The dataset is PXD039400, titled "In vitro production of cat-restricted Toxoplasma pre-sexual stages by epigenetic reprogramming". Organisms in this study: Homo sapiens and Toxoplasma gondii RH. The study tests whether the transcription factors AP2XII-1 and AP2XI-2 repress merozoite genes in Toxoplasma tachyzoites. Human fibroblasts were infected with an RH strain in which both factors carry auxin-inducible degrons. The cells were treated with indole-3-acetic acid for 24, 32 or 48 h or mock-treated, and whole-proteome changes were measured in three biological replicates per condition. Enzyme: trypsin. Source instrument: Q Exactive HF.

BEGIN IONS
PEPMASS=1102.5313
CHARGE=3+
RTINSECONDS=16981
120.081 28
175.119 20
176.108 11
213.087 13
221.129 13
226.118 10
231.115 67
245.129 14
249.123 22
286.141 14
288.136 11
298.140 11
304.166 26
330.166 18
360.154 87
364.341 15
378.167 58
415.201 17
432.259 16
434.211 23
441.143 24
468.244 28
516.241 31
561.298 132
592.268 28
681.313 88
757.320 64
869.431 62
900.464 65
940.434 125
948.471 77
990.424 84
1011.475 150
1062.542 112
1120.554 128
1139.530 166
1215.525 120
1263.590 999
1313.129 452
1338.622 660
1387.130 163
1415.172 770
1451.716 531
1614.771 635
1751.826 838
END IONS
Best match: FTEVGFVGDDTSSIVHYLAQQAYTDEKER, probability 0.99
Precursor error: +5.9 ppm; Intensity explained: 85%; Protein match: ATP-dependent protease ATP-binding subunit,putative (BN1205_008690, V4ZB93); Measured neutral mass: 3304.572 Da; Stretches of unproven order: F1-T2, G5-F6, G8-V15, A19-Q20, Y23-D25
Annotated peaks: {"immonium F": 120.081, "y_1": 175.119, "a_2": 221.129, "b_2-H2O": 231.115, "b_2": 249.123, "internal EVG": 286.141, "y_2": 304.166, "internal TEV": 330.166, "b_3-H2O": 360.154, "b_3": 378.167, "y_3": 432.259, "b_5-H2O": 516.241, "y_4": 561.298, "b_6": 681.313, "y_7": 940.434, "y_8": 1011.475, "y_9": 1139.530, "y_22++": 1263.590, "y_23++": 1313.129, "y_11": 1338.622, "y_25++": 1415.172, "y_12": 1451.716, "y_13": 1614.771, "y_14": 1751.826}